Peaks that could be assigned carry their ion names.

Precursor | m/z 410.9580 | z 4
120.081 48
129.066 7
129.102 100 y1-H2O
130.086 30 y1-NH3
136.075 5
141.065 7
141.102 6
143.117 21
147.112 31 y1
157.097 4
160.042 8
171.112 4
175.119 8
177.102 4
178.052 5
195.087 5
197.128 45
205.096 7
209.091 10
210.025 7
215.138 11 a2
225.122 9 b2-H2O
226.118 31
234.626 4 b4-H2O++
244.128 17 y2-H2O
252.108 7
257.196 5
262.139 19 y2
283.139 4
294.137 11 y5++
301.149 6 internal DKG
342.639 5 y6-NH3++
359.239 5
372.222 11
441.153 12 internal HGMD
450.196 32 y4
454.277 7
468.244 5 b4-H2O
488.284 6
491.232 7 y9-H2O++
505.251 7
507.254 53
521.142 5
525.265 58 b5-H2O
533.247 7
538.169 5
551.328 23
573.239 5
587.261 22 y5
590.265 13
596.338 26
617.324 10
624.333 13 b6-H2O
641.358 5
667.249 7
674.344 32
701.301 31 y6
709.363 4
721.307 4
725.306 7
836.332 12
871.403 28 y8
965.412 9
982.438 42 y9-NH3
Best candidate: ELDKGVQGLNHGMDK
Posterior probability: 0.90
Modifications: none
Formula: C68H113N21O24S
Theoretical neutral mass: 1639.7988 Da
Intensity explained: 49%
Backbone bonds with an ion: 6 of 14
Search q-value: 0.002
Source protein: Suprabasin (SBSN, Q6UWP8)
Position in protein: 82-96
Protein's organism: Homo sapiens
Order taken from the database: E1-Q7, G8-L9, G12-M13

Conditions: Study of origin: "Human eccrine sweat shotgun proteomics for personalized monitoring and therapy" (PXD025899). Derived from Homo sapiens. Sample conditions: material: eccrine sweat; clinical group: healthy. Proteolysis was carried out with trypsin. Recorded on Q Exactive Plus. Where isotope peaks gave a fragment's charge, it was converted to its singly charged m/z.